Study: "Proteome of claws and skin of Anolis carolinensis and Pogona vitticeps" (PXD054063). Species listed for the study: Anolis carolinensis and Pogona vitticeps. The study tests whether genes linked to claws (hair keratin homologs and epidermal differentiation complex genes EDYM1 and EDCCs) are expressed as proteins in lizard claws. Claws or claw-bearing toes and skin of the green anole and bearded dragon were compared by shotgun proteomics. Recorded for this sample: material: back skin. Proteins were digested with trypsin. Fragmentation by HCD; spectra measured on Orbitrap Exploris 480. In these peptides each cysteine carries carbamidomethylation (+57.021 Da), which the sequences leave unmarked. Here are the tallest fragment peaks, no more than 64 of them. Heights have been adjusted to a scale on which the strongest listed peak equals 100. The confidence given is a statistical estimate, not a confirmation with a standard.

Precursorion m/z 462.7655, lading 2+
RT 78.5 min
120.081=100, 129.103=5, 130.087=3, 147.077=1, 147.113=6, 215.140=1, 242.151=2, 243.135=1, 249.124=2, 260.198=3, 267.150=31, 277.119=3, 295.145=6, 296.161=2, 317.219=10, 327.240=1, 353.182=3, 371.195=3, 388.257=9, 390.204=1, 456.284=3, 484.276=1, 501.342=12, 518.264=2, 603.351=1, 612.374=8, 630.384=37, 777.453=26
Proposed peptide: FFELAGLK
How sure: near certain
Modifications: none
Monoisotopic mass: 923.5117 Da
Share of listed intensity explained: 95%
Bonds covered: 7 of 7
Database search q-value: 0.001
Source protein: Parvalbumin (PVALB, A0A6J0T480)
Position in protein: 30-37
Taxon: Pogona vitticeps
Stretches of unproven order: none
Identified fragments:
120.08,imm(F)
129.10,y1-H2O
130.09,y1-NH3
147.11,y1
215.14,int(EL-CO)
242.15,int(LAG)
243.14,int(EL)
249.12,int(FE-CO)
260.20,y2
267.15,a2
277.12,int(FE)
295.15,b2
317.22,y3
371.20,int(ELAG)
388.26,y4
390.20,int(FEL)
501.34,y5
612.37,y6-H2O
630.38,y6
777.45,y7